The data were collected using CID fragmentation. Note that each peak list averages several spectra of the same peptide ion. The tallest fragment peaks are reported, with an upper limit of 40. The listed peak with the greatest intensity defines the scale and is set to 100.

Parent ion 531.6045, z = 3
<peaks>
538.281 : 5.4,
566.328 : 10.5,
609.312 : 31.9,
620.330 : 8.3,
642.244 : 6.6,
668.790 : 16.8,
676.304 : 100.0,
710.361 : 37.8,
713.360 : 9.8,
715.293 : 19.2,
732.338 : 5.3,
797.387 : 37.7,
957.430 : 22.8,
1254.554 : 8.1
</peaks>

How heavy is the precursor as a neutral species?
The neutral mass is 1591.792 Da, from (m/z − 1.00728) × 3.

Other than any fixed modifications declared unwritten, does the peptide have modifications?
Yes, the peptide carries carbamidomethylation on C7.

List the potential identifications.
IKPPEAC(+57.02)STAEVYK
Estimated confidence: very high, 99%
Other candidates: none

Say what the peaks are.
538.281 (y4), 609.312 (y5), 642.244 (internal-PPEAC(+57.02)S), 676.304 (y12²⁺), 710.361 (y6), 797.387 (y7), 957.430 (y8), 1254.554 (y11)

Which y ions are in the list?
y4, y5, y6, y7, y8, y11 and y12.

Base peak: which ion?
At m/z 676.304 the ion is y12²⁺, which denotes the last 12 residues (PPEACSTAEVYK), charge 2+.